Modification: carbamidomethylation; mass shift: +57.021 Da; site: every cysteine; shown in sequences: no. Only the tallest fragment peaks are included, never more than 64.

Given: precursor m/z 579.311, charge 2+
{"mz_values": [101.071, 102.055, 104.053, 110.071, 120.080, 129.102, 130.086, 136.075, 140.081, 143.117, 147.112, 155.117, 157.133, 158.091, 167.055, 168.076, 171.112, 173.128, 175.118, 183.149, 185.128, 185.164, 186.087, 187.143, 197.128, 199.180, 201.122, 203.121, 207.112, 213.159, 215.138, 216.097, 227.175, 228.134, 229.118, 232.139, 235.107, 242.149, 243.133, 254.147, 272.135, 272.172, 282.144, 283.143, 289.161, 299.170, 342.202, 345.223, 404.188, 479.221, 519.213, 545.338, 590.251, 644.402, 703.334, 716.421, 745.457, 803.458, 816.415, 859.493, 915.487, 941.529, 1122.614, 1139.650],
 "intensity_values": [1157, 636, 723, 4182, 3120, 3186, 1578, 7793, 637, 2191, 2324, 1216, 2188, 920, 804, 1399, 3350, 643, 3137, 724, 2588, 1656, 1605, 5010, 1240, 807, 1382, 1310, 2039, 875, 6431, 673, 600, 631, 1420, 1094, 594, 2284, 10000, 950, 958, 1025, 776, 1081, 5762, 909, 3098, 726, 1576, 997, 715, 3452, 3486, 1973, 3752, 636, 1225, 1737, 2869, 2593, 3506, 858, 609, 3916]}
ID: IEVLLADDNR - high
Chemical formula: C49H84N14O18
Share of listed intensity explained: 35%
Cleavages seen: 8 of 9
Measured neutral mass: 1156.607 Da
Order not fixed by the main ion series: I1-E2
Identified fragments: 102.055 -> immonium E | 158.091 -> y(1)-NH3 | 175.118 -> y(1) | 215.138 -> a(2) | 243.133 -> b(2) | 272.135 -> y(2)-NH3 | 289.161 -> y(2) | 342.202 -> b(3) | 404.188 -> y(3) | 519.213 -> y(4) | 590.251 -> y(5) | 703.334 -> y(6) | 816.415 -> y(7) | 915.487 -> y(8)

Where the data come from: Digestion was done with trypsin. The data come from Q Exactive. Note that fragments of known charge are reported as if singly charged.